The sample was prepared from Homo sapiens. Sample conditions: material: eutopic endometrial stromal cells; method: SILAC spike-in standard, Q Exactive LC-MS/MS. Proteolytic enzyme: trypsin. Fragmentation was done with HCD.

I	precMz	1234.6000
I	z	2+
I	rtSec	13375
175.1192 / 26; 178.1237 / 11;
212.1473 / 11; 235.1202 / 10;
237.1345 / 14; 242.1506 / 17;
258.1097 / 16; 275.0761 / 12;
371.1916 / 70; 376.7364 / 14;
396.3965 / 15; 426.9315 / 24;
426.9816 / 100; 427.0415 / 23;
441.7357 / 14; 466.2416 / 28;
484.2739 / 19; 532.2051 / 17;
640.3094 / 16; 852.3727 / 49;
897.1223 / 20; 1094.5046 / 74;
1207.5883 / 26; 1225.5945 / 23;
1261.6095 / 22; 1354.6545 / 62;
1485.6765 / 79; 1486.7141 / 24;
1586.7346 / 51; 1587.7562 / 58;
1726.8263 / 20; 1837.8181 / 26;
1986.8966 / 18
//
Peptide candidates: {"LQQ[Deamidated]LFNHTMFILEQEEYQR": "90%", "LQ[Deamidated]QLFNHTMFILEQEEYQR": "10%"}
The site of the modification is ambiguous.
PTMs: deamidation on Q3
Formula: C111H166N28O34S
Calculated mass: 2467.1842 Da
Error: +0.5 ppm
Bonds covered: 12 of 18
Precursor neutral mass: 2467.185 Da
Order not fixed by the main ion series: L1-Q2, N6-H7, L12-E13, Q14-E16, Y17-Q18
Peak assignments (first sequence):
ion	m/z
y1	175.1192
b2	242.1506
b3	371.1916
y3	466.2416
b4	484.2739
y6	852.3727
y8	1094.5046
y9	1207.5883
precursor-H2O^2	1225.5945
b10	1261.6095
y10	1354.6545
y11	1485.6765
y12	1586.7346
b14-H2O	1726.8263
y14	1837.8181